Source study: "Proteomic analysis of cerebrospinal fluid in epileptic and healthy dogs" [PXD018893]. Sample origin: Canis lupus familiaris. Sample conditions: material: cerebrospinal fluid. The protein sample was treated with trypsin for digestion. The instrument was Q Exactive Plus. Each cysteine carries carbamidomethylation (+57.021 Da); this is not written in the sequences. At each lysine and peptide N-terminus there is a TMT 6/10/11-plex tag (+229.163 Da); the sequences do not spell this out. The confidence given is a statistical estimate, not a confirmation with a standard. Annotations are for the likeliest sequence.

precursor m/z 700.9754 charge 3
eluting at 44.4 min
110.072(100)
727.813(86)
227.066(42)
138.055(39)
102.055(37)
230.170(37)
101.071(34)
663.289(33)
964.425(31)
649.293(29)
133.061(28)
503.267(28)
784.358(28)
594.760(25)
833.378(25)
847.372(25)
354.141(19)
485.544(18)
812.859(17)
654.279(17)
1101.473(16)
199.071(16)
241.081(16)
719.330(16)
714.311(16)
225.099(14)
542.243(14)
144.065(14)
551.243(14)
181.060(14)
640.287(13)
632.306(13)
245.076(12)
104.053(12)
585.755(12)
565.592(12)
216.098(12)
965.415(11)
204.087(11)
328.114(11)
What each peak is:
133.06  y1
503.27  b3
632.31  b4
719.33  b5
833.38  b6
964.43  b7
1101.47  b8
551.24  b8^2
594.76  b9^2
663.29  b10^2
727.81  b11^2
784.36  b12^2
812.86  b13^2
245.08  y2-17
542.24  b8-18^2
585.76  b9-18^2
654.28  b10-18^2
847.37  b14-18^2
216.10  int. SQ
225.10  int. HS
354.14  int. SHE
101.07  immonium Q
102.06  immonium E
104.05  immonium M
110.07  immonium H
230.17  whole tag
Putative peptide: ASDESNMHSHEIGSQEN - very high, 99%
Modifications: only the fixed ones | Molecular formula: C80[13C]4H130N25[15N]O35S | Calculated monoisotopic mass: 2099.9017 Da | Error: +1.3 ppm | Matched intensity: 73% | Bond coverage: 12 of 16 | Observed mass: 2099.904 Da | Order not shown by the fragments: A1-D3, S14-E16